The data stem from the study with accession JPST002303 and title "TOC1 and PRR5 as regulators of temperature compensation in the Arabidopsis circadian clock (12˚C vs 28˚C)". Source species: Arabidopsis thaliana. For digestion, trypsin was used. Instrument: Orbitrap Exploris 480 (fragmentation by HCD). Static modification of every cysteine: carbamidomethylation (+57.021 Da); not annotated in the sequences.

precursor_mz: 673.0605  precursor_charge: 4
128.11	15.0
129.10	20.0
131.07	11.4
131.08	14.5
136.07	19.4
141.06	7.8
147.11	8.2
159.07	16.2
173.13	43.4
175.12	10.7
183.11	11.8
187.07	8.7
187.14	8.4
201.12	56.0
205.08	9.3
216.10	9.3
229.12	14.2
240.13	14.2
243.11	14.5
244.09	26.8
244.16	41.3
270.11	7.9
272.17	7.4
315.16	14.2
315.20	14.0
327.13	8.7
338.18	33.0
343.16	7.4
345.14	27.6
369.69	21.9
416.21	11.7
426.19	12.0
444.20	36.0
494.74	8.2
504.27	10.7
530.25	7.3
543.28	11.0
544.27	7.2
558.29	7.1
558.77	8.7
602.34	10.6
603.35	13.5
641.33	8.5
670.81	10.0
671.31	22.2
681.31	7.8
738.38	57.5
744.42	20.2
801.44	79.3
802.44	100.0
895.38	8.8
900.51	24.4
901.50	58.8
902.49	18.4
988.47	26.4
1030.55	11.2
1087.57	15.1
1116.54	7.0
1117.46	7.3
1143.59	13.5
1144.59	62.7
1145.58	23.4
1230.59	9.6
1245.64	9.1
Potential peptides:
- GTEQYHSQGETLQNGASYPHSLER | very likely, 90%
Modifications: none
Monoisotopic mass: 2688.2164 Da
Precursor mass error: -1.3 ppm
Cleavages seen: 8 of 23
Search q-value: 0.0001
Observed mass: 2688.213 Da
Residues the ladder does not order: G1-T2, E3-N14, S17-Y18, S21-E23
Labelled peaks:
175.12,y1
504.27,y4
641.33,y5
738.38,y6
369.69,y6^2
988.47,y8
494.74,y8^2
530.25,y9^2
558.77,y10^2
159.07,b2
670.81,y12-H2O^2
671.31,y12-NH3^2
141.06,b2-H2O
270.11,b3-H2O
131.08,a2
216.10,GAS internal
243.11,NGA internal
338.18,HSL internal
136.07,imm. Y
Likely co-fragmented peptide: VTGGEVGAASSLAPK/2 at m/z 672.36, with y1 147.11, b2 201.12, y2 244.16, b4 315.16, y3 315.20, b5 444.20, y6 602.34, y8 744.42, y9 801.44, y10 900.51, y13 1143.59